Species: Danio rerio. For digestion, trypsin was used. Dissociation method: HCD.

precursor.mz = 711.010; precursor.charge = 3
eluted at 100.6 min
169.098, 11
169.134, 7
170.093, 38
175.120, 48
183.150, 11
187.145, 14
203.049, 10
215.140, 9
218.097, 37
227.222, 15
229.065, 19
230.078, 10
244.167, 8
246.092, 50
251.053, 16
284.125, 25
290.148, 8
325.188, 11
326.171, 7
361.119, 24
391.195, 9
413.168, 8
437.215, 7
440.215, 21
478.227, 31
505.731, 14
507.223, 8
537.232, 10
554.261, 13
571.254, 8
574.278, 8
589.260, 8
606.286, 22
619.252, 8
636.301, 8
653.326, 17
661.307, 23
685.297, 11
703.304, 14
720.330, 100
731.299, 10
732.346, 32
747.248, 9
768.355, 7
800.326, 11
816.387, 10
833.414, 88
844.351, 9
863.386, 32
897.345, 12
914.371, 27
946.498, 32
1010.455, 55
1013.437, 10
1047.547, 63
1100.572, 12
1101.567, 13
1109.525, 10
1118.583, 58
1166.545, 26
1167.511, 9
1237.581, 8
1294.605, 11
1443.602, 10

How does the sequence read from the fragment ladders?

The neutral mass is 2130.008 Da for the 3+ precursor at m/z 711.010.

Reading the y ions from the C-terminus, with water plus a proton (19.018) as the start:
y1 175.120: +156.102 = R
y2 290.148: +115.028 = D
y3 391.195: +101.047 = T
y4 478.227: +87.032 = S
y5 606.286: +128.059 = Q
y6 720.330: +114.044 = N
y7 833.414: +113.084 = L/I
y8 946.498: +113.084 = L/I
y9 1047.547: +101.049 = T
y10 1118.583: +71.036 = A
From: last y ion; to: whole peptide (MH+); difference: 1012.43 = an unresolved gap

b fragments, read from the N-terminus, starting with one proton (1.007):
b2 246.092: +245.085 = possibly M + N (order not shown)
b3 361.119: +115.027 = D
b5 571.254: +210.135 = possibly L/I + P (order not shown)
b6 685.297: +114.043 = N
b7 800.326: +115.029 = D
b8 914.371: +114.045 = N
b9 1013.437: +99.066 = V

Putting the steps together: (245.085 Da)D(210.135 Da)NDNVATLLNQSTDR. This is not a full sequence. Leu and Ile weigh the same, so both are written L.

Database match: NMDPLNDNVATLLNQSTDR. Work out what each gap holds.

The gap of 245.085 is NM, calculated 245.083.
The gap of 210.135 is PL, calculated 210.137.
Whole peptide: calculated 2130.001 Da, measured 2130.008.

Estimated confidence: very high, 99%
Assignments: y1 175.120 | int. TL-CO 187.145 | int. TL 215.140 | a2 218.097 | b2-NH3 229.065 | int. ND 230.078 | b2 246.092 | y2 290.148 | int. PLN 325.188 | int. DPL 326.171 | b3 361.119 | y3 391.195 | int. DPLN 440.215 | y4 478.227 | int. PLNDN 554.261 | b5 571.254 | y5-NH3 589.260 | y5 606.286 | int. PLNDNV 653.326 | b6 685.297 | y6-NH3 703.304 | y6 720.330 | b7 800.326 | y7-NH3 816.387 | y7 833.414 | b8-NH3 897.345 | b8 914.371 | y8 946.498 | b9 1013.437 | y9 1047.547 | y10-H2O 1100.572 | y10-NH3 1101.567 | y10 1118.583 | b11-H2O 1167.511